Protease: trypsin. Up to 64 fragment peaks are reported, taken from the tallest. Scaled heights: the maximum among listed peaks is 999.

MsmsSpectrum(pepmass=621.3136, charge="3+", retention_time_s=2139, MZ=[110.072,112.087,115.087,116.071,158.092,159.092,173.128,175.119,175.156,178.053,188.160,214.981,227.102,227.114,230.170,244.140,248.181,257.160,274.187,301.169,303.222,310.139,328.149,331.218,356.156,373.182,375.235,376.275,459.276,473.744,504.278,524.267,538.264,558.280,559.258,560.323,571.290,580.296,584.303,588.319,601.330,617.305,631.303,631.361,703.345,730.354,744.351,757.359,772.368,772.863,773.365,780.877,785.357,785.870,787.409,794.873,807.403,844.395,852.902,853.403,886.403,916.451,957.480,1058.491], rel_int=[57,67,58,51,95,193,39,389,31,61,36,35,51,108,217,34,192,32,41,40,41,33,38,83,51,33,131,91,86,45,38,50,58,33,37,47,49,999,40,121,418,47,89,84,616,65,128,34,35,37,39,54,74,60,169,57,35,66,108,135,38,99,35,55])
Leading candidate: [+229.1629]-TQEDSREWPETVR
Confidence: 99%
Modified residues: a TMT 6/10/11-plex tag on the N-terminus; Chemical formula: C76[13C]4H125N22[15N]O28; Calculated monoisotopic mass: 1860.9169 Da; Precursor mass error: +1.1 ppm; Share of listed intensity explained: 74%; Cleavages seen: 11 of 12; Order not shown by the fragments: S5-R6
Labelled peaks:
112.087,R-NH3 immonium
158.092,y1-NH3
159.092,W immonium
175.119,y1
227.102,internal PE
230.170,cleaved tag
244.140,internal SR
257.160,y2-NH3
274.187,y2
301.169,y5++
303.222,a1
310.139,internal PET-H2O
328.149,internal PET
331.218,b1
373.182,internal SRE
375.235,y3
459.276,b2
473.744,b6++
504.278,y4
538.264,b7++
559.258,internal SREW
560.323,a3
571.290,b3-NH3
580.296,y9++
584.303,y5-NH3
588.319,b3
601.330,y5
631.303,b8++
703.345,b4
744.351,b10++
757.359,y12-H2O++
772.368,b5-H2O
785.870,b11-H2O++
787.409,y6
794.873,b11++
916.451,y7
1058.491,b7-NH3